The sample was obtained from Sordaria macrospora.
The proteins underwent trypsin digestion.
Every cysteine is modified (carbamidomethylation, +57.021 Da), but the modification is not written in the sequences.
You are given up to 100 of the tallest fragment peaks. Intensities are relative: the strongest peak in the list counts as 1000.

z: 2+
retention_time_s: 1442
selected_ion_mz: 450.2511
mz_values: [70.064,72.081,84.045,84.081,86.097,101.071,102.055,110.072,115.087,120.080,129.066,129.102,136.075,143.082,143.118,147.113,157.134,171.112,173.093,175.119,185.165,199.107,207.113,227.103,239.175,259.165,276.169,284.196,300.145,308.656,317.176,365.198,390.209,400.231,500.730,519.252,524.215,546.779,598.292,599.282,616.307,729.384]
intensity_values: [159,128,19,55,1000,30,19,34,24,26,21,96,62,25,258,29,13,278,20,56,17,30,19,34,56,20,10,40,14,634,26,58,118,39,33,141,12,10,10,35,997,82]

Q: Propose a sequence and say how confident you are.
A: GLLPENTR 99%

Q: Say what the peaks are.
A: {"immonium L/I": 86.097, "y5": 616.307, "y5^2": 308.656, "b2": 171.112, "a2": 143.118, "immonium P": 70.064, "y4": 519.252, "y3": 390.209, "y6": 729.384, "y6^2": 365.198, "y1": 175.119, "b3": 284.196, "y5-NH3": 599.282, "int(PE)": 227.103, "int(PE-CO)": 199.107, "immonium E": 102.055, "immonium E-H2O": 84.045, "y5-NH3^2": 300.145, "y2": 276.169, "y5-H2O": 598.292}

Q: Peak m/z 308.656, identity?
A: The ion observed at m/z 308.656 is y5^2. It represents the last 5 residues (PENTR), charge 2+.

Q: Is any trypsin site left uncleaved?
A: No missed sites.